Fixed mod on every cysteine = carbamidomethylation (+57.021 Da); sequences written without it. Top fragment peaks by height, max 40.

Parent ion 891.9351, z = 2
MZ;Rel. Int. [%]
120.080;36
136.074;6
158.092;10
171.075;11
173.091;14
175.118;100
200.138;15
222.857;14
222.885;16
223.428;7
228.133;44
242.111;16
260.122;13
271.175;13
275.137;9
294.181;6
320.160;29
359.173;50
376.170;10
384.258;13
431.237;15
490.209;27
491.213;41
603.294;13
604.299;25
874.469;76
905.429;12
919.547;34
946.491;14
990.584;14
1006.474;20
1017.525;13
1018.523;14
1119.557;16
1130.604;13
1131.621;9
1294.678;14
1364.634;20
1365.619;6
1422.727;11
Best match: TAFVNMLTCSQVHFK
Posterior probability: 99%
Chemical formula: C79H123N21O22S2 | Calculated mass: 1781.8593 Da | Matched intensity: 20% | Protein: Protein zwilch homolog (Zwilch, Q8R060) | Species: Mus musculus
Fragment matches:
294.181 → y2
431.237 → y3
905.429 → y7
1006.474 → y8
1119.557 → y9
1364.634 → y11
173.091 → b2
320.160 → b3
120.080 → immonium F

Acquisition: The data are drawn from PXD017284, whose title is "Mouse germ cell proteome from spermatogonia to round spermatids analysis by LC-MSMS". Sample source (organism): Mus musculus. Experimental condition: material: male germ cells; fraction: fraction 5. Proteins were cut into peptides with trypsin. Fragmentation was carried out by HCD, with Q Exactive HF as the instrument.